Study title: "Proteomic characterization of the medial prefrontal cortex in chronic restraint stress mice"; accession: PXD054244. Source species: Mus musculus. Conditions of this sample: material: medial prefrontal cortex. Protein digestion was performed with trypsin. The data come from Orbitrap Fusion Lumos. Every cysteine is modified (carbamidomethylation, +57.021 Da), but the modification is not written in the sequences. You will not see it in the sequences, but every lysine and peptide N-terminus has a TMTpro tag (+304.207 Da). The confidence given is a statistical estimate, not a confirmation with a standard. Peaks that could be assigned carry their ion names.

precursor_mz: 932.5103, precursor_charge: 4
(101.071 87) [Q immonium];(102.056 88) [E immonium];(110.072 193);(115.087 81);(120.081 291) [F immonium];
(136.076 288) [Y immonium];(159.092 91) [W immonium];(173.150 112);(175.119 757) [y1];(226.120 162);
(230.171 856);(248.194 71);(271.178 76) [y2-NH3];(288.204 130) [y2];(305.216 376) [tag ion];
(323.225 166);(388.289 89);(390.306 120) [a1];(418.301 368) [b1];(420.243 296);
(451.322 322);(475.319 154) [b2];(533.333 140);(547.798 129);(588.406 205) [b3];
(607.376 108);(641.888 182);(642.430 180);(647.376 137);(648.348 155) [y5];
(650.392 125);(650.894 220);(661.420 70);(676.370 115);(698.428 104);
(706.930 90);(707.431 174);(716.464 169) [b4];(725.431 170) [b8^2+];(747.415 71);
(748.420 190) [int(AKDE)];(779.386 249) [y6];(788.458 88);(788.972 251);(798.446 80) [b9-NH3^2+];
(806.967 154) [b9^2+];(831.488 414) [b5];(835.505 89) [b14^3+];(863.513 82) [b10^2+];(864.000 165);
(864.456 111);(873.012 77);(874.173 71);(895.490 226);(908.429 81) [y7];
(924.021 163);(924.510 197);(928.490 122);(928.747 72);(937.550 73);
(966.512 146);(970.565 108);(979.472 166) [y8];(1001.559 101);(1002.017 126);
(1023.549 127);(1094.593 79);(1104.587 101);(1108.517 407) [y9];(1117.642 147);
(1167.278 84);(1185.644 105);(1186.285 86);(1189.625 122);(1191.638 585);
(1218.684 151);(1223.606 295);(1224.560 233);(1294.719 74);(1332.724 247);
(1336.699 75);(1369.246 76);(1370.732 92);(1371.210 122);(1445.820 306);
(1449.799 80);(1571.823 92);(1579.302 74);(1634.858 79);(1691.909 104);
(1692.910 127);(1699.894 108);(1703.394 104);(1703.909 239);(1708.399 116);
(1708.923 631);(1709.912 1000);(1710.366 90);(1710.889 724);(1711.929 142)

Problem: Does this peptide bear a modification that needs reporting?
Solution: No.

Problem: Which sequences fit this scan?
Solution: LGLQDGKEYLFQAKDEAEMSSWLR, 99%

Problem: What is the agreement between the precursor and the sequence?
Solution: Since the calculated m/z is 932.5050, the error works out to +5.7 ppm.